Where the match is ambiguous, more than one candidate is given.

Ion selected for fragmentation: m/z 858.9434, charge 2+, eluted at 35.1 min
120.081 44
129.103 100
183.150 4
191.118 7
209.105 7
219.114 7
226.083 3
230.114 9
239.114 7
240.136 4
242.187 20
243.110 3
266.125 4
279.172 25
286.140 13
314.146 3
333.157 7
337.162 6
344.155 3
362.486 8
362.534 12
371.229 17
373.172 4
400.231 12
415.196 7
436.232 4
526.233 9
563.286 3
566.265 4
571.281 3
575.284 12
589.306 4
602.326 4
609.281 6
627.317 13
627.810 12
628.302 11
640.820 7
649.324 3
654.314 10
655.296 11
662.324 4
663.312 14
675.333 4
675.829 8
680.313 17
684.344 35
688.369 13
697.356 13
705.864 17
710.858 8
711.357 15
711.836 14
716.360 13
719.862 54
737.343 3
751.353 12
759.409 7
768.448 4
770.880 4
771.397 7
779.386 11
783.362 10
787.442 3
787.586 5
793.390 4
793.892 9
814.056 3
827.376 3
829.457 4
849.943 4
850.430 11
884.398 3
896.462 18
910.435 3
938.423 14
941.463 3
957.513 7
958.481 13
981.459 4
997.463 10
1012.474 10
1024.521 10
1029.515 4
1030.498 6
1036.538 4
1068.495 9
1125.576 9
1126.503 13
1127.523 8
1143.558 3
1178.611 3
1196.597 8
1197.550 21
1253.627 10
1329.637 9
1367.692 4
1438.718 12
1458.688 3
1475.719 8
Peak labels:
y2 +FL: 279.17
y8: 958.48
y9 +A: 1029.52
y13: 1475.72
b2 +IK: 242.19
b3 +E: 371.23
b5 +SM: 589.31
b6 +V: 688.37
b7 +A: 759.41
b8 +H: 896.46
b9 +Q: 1024.52
b10 +T: 1125.58
b10^2: 563.29
b11 +Q: 1253.63
b11^2: 627.32
b12 +N: 1367.69
b12^2: 684.34
b13 +A: 1438.72
b13^2: 719.86
b14^2 +F: 793.39
y5-NH3: 575.28
y6-H2O: 675.33
y8-NH3: 941.46
y9-NH3: 1012.47
y12-NH3: 1329.64
y13-NH3: 1458.69
y14-NH3^2: 793.89
b5-H2O: 571.28
b12-NH3^2: 675.83
b13-H2O^2: 710.86
b13-NH3^2: 711.36
precursor-H2O^2: 849.94
precursor-NH3^2: 850.43
internal AF-CO: 191.12
internal AH: 209.11
internal AF: 219.11
internal QT: 230.11
internal QN: 243.11
internal HQ: 266.13
internal QNA: 314.15
internal NAF: 333.16
internal AHQ: 337.16
internal TQN: 344.16
internal TQNA: 415.20
internal VAHQ: 436.23
Imm-F: 120.08
Suggested sequence: IKESMVAHQTQNAFL
Reliability: 0.98
Modifications: none
Elemental formula: C75H121N21O23S
Precursor mass error: +3.4 ppm
Organism: Dictyostelium discoideum
Neutral mass: 1715.872 Da
Peptide ends: one end was not made by the enzyme
Residues the ladder does not order: I1-K2, S4-M5

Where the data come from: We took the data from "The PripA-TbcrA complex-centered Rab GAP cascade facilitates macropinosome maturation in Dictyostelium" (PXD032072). The sample was obtained from Dictyostelium discoideum. Digestion was done with trypsin. The mass spectrometer used was Q Exactive, with HCD as the fragmentation method.